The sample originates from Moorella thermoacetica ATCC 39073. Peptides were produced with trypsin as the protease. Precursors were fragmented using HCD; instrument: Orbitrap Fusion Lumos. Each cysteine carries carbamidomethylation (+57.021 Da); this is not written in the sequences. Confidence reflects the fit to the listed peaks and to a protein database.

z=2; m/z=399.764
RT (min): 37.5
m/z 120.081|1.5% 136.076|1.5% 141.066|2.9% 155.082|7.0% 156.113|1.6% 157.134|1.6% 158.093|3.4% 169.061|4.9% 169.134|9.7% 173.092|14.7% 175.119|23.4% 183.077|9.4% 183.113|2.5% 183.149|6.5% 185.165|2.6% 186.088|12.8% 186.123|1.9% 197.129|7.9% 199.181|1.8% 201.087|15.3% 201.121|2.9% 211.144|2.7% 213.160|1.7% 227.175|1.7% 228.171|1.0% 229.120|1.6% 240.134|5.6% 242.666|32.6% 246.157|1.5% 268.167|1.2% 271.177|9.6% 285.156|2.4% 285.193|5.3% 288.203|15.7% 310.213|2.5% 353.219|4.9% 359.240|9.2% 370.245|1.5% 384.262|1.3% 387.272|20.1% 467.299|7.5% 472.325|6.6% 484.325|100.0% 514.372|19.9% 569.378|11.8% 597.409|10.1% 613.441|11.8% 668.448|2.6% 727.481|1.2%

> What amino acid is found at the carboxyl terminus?
That is arginine (R).

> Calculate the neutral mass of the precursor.
Take the m/z, subtract 1.00728, multiply what remains by 2, and you get 797.513 Da.

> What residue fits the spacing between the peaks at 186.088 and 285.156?
The peaks are 99.068 apart, matching valine (V) with residue mass 99.068.

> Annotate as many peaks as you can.
y(1)	175.119
y(4)	514.372
y(2)	288.203
b(2)	186.088
y(5)	613.441
y(2)-17	271.177
b(2)-17	169.061
a(2)	158.093
b(3)	285.156
y(3)-17	384.262
y(6)	727.481

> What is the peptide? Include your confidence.
#1 ANVIILR (very strong, 99%)
Apparently also in the isolation window: EALPVIR (2+), giving b(2) 201.087, y(3) 387.272, y(4) 484.325, y(5) 597.409, y(6) 668.448